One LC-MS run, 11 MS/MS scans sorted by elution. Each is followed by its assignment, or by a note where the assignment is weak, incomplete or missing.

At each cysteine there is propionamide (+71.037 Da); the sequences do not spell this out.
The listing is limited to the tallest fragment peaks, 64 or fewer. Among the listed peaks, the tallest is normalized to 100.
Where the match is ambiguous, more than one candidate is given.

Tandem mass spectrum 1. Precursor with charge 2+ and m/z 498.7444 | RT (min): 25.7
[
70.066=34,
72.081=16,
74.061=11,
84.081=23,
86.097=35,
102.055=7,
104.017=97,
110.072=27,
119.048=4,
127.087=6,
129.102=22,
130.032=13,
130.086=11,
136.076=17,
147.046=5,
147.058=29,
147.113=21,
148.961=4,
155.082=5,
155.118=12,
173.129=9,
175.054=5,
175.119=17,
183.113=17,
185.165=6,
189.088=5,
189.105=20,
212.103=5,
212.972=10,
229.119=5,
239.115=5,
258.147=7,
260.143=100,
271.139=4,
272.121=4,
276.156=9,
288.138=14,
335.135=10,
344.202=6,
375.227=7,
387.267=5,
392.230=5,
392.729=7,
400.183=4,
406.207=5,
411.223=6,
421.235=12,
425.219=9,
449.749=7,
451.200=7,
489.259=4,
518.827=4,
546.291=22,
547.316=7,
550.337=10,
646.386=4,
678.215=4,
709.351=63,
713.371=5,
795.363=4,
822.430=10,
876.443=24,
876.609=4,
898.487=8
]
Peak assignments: y1 = 147.113; y2 = 276.156; y3 = 375.227; y4 = 489.259; y5 = 546.291; y6 = 709.351; y7 = 822.430; b2 = 288.138; b3 = 451.200; y1-H2O = 129.102; y1-NH3 = 130.086; y2-H2O = 258.147; a1 = 147.058; a2 = 260.143; int VE = 229.119; int GNV = 271.139; int YGN = 335.135; int GNVE = 400.183; imm. V = 72.081; imm. K-NH3 = 84.081; imm. L/I = 86.097; imm. E = 102.055; imm. Y = 136.076
Candidate sequences:
- CLYGNVEK, secure
Modified residues: only the fixed ones; Monoisotopic mass: 995.4746 Da; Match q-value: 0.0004; Protein's organism: Bos taurus; Order taken from the database: none

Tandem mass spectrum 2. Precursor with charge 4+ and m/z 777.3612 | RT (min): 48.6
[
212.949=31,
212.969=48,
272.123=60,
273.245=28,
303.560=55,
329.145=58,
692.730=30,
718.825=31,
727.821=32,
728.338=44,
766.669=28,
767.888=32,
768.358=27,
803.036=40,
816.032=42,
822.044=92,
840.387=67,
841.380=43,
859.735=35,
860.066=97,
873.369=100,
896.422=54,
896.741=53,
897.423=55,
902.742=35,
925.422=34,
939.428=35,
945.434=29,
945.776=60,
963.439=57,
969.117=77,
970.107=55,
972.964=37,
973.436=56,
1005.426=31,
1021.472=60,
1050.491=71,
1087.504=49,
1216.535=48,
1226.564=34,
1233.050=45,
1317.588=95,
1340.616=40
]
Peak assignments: y7 = 873.369; y9 = 1087.504; y10 = 1216.535; y11 = 1317.588; y12++ = 727.821; y14++ = 840.387; y17++ = 972.964; y18++ = 1021.472; y23+++ = 803.036; y24+++ = 822.044; y25+++ = 859.735; y28+++ = 969.117; b3 = 272.123; b20++ = 945.434; b28+++ = 939.428; y12-H2O++ = 718.825; int AEQ = 329.145; y25+++ isotope = 860.066
Candidate sequences:
- AEAEQLGGGGHGPPPAPQHTETLGFYESDR via the M+1 peak, probable
Modified residues: none; Monoisotopic mass: 3104.4224 Da; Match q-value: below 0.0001; Protein's organism: Bos taurus; Order taken from the database: A1-E2, E4-Q5, G8-G12, P14-A16, P17-Q18, T22-L23, G24-S28, D29-R30

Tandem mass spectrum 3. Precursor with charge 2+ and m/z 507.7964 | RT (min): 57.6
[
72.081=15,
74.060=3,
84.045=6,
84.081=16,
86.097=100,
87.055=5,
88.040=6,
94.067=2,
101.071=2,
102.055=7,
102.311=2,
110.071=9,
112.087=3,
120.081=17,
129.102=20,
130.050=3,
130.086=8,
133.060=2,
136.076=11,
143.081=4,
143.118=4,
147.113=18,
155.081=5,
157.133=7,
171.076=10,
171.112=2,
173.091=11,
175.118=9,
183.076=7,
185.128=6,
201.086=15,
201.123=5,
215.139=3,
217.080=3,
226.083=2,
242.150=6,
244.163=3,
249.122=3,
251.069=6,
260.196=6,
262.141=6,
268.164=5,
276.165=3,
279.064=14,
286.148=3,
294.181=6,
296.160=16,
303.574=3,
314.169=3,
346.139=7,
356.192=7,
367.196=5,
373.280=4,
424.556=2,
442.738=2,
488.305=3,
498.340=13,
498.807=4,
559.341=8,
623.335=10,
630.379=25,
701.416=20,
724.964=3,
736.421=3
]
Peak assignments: y1 = 147.113; y2 = 260.196; y3 = 373.280; y4 = 488.305; y5 = 559.341; y6 = 630.379; y7 = 701.416; b2 = 201.086; b3 = 314.169; y1-H2O = 129.102; y1-NH3 = 130.086; b2-H2O = 183.076; b3-H2O = 296.160; b4-H2O = 367.196; a1 = 102.055; a2 = 173.091; int AA = 143.081; int AL-CO = 157.133; int AL = 185.128; imm. E-H2O = 84.045; imm. K-NH3 = 84.081; imm. L/I = 86.097; imm. D = 88.040
Candidate sequences:
- EALAAADLLK, secure
Modified residues: none; Monoisotopic mass: 1013.5757 Da; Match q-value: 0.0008; Protein's organism: Bos taurus; Order taken from the database: E1-A2

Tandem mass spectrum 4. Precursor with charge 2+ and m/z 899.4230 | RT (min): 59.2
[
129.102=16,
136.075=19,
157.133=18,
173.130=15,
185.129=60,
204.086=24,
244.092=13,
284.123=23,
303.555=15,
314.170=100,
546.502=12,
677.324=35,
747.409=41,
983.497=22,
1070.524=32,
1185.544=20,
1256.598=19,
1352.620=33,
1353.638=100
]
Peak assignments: nothing assigned
Candidate sequences: no peptide assigned

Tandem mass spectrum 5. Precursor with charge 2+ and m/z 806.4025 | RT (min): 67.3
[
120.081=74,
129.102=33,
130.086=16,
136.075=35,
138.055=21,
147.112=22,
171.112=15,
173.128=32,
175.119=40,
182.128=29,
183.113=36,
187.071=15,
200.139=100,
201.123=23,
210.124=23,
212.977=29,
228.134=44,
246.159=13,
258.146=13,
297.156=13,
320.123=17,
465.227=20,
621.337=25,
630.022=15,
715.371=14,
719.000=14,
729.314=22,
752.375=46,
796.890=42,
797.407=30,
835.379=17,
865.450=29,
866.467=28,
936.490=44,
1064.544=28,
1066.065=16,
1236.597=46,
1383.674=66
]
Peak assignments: y4 = 465.227; y5 = 621.337; y6 = 752.375; y7 = 865.450; y8 = 936.490; y9 = 1064.544; y11 = 1236.597; y12 = 1383.674; b2 = 228.134; b2-H2O = 210.124; b7-NH3 = 729.314; a2 = 200.139; p-H2O++ = 796.890; int FGD = 320.123; imm. F = 120.081
Candidate sequences:
- QVFGDQALMRPTTF via the M+1 peak, secure
Modified residues: none; Monoisotopic mass: 1609.7923 Da; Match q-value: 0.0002; Protein's organism: Bos taurus; Order taken from the database: Q1-V2, G4-D5, P11-F14

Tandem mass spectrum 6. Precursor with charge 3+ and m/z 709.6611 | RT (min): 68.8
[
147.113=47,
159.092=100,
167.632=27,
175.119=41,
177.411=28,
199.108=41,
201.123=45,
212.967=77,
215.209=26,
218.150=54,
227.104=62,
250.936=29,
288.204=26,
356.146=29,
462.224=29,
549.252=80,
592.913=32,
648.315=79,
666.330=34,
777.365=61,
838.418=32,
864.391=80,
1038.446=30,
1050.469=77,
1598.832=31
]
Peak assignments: y1 = 147.113; y2 = 218.150; y4 = 462.224; y5 = 549.252; y6 = 648.315; y7 = 777.365; y8 = 864.391; y9 = 1050.469; b6 = 666.330; y2-NH3 = 201.123; int PE-CO = 199.108; int PE = 227.104; imm. W = 159.092
Candidate sequences:
- LGQYGFPSPEWSEVSEDAK via the M+1 peak, secure
Modified residues: none; Monoisotopic mass: 2124.9640 Da; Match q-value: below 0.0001; Protein's organism: Bos taurus; Order taken from the database: L1-F6, P7-E10, E16-D17

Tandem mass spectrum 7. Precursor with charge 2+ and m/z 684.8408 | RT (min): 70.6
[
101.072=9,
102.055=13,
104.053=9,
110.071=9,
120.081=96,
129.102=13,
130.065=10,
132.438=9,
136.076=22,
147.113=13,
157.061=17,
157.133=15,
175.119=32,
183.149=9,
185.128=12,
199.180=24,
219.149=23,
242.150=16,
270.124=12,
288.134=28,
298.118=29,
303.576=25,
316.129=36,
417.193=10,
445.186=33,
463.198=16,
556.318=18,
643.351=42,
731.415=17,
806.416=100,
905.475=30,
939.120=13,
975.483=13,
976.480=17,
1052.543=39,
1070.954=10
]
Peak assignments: y1 = 175.119; y5 = 556.318; y6 = 643.351; y7 = 806.416; y8 = 905.475; y9 = 1052.543; b2 = 316.129; b3 = 463.198; b2-H2O = 298.118; b3-H2O = 445.186; a1 = 102.055; a2 = 288.134; imm. F = 120.081; imm. Y = 136.076
Candidate sequences:
- EWFVYSGNPLR via the M+1 peak, secure
Modified residues: none; Monoisotopic mass: 1366.6670 Da; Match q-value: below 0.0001; Protein's organism: Bos taurus; Order taken from the database: E1-W2, G7-L10

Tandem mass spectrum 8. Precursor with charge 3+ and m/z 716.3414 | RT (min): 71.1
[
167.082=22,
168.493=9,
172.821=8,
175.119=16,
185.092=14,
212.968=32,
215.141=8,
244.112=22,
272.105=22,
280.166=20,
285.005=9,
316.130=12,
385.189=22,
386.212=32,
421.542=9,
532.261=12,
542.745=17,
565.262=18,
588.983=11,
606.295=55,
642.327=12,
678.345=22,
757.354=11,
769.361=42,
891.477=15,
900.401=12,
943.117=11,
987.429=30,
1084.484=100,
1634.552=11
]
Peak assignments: y1 = 175.119; y3 = 386.212; y5 = 606.295; y6 = 769.361; y6++ = 385.189; y7 = 900.401; y8 = 987.429; y9 = 1084.484; y9++ = 542.745; b5 = 565.262; b6 = 678.345; b2-H2O = 185.092; int PC-CO = 244.112; int PC = 272.105; int PSM = 316.130
Candidate sequences:
- TTYQALPCLPSMYGYPNR via the M+1 peak, secure
Modified residues: only the fixed ones; Monoisotopic mass: 2145.0023 Da; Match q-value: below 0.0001; Protein's organism: Bos taurus; Order taken from the database: T1-A5, P7-L9, G14-Y15, P16-N17

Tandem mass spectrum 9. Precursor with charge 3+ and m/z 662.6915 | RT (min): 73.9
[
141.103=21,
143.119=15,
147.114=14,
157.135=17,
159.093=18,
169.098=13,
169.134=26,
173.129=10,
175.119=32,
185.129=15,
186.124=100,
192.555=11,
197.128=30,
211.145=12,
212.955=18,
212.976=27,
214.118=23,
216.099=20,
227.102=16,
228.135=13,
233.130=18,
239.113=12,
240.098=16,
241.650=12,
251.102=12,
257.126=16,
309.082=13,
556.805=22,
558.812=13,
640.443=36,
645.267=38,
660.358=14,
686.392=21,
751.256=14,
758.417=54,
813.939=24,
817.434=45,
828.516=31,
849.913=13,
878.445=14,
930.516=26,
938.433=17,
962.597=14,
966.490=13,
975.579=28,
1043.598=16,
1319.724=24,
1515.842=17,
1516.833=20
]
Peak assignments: y1 = 175.119; y7 = 817.434; y8 = 930.516; y9 = 1043.598; y11 = 1319.724; y11++ = 660.358; y13 = 1515.842; y13++ = 758.417; b2 = 214.118; y14-NH3++ = 813.939; a2 = 186.124; y13 isotope = 1516.833
Candidate sequences:
- NVQQPVFELLGHTYAIR via the M+1 peak, probable
Modified residues: none; Monoisotopic mass: 1984.0530 Da; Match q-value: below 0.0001; Protein's organism: Bos taurus; Order taken from the database: N1-V2, P5-V6, F7-E8, G11-I16

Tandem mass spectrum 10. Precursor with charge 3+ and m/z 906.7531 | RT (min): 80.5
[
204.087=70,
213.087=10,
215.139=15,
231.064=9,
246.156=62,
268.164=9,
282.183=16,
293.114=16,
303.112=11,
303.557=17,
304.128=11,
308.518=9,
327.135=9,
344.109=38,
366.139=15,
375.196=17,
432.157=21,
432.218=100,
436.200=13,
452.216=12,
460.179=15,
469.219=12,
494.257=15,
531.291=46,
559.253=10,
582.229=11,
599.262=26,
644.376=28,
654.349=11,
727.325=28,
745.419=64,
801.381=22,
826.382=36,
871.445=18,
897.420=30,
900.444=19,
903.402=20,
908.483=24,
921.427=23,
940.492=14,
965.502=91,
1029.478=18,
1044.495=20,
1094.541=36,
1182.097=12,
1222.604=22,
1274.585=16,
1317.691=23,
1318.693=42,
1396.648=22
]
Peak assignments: y2 = 246.156; y3 = 375.196; y4 = 432.218; y5 = 531.291; y6 = 644.376; y7 = 745.419; y8 = 908.483; y9 = 965.502; y10 = 1094.541; y11 = 1222.604; y12 = 1396.648; b7 = 801.381; b8 = 900.444; b9 = 1029.478; a2 = 215.139; int EY = 293.114; int CQ = 303.112; int ECQ = 432.157; int WGTD = 460.179
Candidate sequences:
- EIWGTDVVEYECQEGYTLVGEAR via the M+1 peak, secure
Modified residues: only the fixed ones; Monoisotopic mass: 2716.2327 Da; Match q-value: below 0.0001; Protein's organism: Bos taurus; Order taken from the database: E1-V7, Y10-E11, A22-R23

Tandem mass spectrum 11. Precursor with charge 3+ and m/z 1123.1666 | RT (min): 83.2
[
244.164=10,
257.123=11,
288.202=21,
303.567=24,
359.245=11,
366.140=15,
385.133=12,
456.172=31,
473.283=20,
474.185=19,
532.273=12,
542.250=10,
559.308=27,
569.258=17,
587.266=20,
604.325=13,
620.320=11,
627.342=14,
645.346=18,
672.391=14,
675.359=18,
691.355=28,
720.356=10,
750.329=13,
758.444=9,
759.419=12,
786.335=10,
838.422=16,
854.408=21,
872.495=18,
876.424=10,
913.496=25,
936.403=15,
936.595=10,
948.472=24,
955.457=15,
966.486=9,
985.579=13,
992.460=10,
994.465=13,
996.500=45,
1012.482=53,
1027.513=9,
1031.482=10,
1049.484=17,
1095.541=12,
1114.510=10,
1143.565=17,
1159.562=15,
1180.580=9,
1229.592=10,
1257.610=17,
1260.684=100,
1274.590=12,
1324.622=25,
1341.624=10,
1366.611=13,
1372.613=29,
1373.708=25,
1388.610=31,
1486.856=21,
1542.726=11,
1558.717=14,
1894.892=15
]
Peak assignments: y2 = 288.202; y3 = 359.245; y4 = 473.283; y5 = 604.325; y6 = 675.359; y7 = 838.422; y9 = 996.500; y10 = 1143.565; y11 = 1257.610; y12 = 1372.613; y14 = 1542.726; b5 = 474.185; b6 = 587.266; b7 = 750.329; b9 = 936.403; b10 = 1049.484; b4-H2O = 385.133; b5-H2O = 456.172; b6-H2O = 569.258; b10-H2O = 1031.482; int AGQ = 257.123
Candidate sequences:
- EDSAALYDAIM(+15.99)NAGQEEGIDNFGTYAMNALR via the M+1 peak, favoured
- EDSAALYDAIMNAGQEEGIDNFGTYAM(+15.99)NALR via the M+1 peak, outside chance
The peaks do not settle the modification site.
Protein's organism: Bos taurus

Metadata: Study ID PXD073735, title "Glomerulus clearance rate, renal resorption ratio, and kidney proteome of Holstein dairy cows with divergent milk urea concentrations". Taxon: Bos taurus. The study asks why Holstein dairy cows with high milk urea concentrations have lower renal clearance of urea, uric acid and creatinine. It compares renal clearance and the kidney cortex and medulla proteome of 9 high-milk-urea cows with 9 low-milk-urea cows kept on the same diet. Conditions of this sample: strain: German Holstein; material: kidney cortex and medulla; medium: total mixed ration, 15% crude protein. Proteins were proteolysed with trypsin. The mass spectrometer used for acquisition was Q Exactive HF.